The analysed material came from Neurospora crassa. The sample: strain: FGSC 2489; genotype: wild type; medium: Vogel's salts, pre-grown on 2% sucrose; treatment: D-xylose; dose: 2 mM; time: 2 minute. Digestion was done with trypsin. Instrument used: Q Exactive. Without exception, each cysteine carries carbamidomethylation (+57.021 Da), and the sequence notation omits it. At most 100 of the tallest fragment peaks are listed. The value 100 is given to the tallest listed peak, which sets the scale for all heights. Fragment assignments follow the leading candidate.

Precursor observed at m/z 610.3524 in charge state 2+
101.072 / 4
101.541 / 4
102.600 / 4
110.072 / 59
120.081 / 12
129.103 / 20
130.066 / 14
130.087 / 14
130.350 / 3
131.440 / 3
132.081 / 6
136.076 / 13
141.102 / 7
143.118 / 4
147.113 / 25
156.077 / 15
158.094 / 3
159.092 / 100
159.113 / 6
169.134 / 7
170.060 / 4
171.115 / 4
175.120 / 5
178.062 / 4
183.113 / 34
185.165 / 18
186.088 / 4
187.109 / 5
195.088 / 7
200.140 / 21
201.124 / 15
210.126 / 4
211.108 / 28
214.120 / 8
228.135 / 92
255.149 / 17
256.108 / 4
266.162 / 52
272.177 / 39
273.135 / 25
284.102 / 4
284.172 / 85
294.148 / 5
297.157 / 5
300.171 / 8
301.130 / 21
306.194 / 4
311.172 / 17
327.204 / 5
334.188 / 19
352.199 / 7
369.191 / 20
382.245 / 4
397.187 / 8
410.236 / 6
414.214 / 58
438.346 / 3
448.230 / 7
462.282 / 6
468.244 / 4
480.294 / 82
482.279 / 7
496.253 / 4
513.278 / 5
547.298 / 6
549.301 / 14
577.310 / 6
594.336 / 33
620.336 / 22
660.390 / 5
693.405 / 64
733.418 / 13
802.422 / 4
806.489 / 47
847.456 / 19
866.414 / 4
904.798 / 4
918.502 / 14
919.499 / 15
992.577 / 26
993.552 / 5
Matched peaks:
y1	147.11
y2	284.17
y4	480.29
y5	594.34
y6	693.41
y7	806.49
y8	992.58
b2	228.14
b3	414.21
y1-18	129.10
y1-17	130.09
y2-18	266.16
y4-18	462.28
y5-17	577.31
b2-18	210.13
b2-17	211.11
b3-17	397.19
b8-17	919.50
a2	200.14
int. VN	214.12
int. WI-28	272.18
int. NW-28	273.14
int. WI	300.17
int. NW	301.13
int. VNP	311.17
int. IVN	327.20
int. PVH	334.19
int. NPVH	448.23
immonium H	110.07
immonium W	159.09
Peptide matches:
* INWIVNPVHK [almost certain]
PTMs: none
Elemental formula: C58H90N16O13
Theoretical neutral mass: 1218.6873 Da
Explained intensity: 71%
Cleavages seen: 7 of 9
Taxon: Neurospora crassa
Observed mass: 1218.690 Da
Residues the ladder does not order: I1-N2, P7-V8